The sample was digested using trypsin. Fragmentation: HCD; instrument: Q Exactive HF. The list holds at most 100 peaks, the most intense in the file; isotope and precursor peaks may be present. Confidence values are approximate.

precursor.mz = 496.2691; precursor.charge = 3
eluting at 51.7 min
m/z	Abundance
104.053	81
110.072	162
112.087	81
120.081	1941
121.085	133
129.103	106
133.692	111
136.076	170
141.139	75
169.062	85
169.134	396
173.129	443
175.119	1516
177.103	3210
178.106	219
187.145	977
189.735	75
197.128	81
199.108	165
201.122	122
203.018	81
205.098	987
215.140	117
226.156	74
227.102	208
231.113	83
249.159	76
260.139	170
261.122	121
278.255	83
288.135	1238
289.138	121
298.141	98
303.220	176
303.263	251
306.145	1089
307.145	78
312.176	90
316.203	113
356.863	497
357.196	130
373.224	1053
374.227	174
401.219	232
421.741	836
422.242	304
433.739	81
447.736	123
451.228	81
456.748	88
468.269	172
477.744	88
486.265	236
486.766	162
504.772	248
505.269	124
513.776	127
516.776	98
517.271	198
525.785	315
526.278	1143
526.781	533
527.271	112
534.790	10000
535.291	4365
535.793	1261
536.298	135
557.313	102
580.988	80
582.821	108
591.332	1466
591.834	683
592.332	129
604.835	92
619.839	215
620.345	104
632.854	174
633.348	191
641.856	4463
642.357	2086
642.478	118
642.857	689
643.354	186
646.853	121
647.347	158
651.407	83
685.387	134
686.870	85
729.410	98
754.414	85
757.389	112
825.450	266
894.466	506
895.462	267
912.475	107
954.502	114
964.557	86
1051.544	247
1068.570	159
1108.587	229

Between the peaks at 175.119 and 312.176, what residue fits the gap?
The interval measures 137.057 and matches histidine (H), residue mass 137.059.

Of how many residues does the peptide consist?
It has 13 residues.

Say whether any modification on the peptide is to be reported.
None.

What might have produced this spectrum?
GFTIPEAFRGVHR (prob. 0.99)

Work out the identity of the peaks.
175.12: y1 +R, 312.18: y2 +H, 468.27: y4 +GV, 421.74: y7^2 +AFR, 486.27: y8^2 +E, 1068.57: y9 +P, 534.79: y9^2, 591.33: y10^2 +I, 641.86: y11^2 +T, 205.10: b2 +GF, 306.15: b3 +T, 754.41: y6-17, 825.45: y7-17, 954.50: y8-17, 1051.54: y9-17, 525.79: y9-18^2, 526.28: y9-17^2, 582.82: y10-17^2, 632.85: y11-18^2, 633.35: y11-17^2, 288.14: b3-18, 401.22: b4-18, 177.10: a2, 187.15: int TI-28, 197.13: int TI-18, 199.11: int PE-28, 215.14: int TI, 227.10: int PE, 298.14: int PEA, 110.07: H immonium, 112.09: R-17 immonium, 120.08: F immonium, 121.09: F immonium 13C, 178.11: a2 13C, 289.14: b3-18 13C, 422.24: y7^2 13C, 486.77: y8^2 13C, 526.78: y9-17^2 13C, 535.29: y9^2 13C, 535.79: y9^2 13C2, 536.30: y9^2 13C3, 591.83: y10^2 13C, 592.33: y10^2 13C2, 642.36: y11^2 13C, 642.86: y11^2 13C2, 643.35: y11^2 13C3

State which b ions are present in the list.
b2 and b3.

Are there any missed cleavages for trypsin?
After R9; 1 in total.

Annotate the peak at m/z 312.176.
m/z 312.176 = y2; the last 2 residues (HR), charge 1+.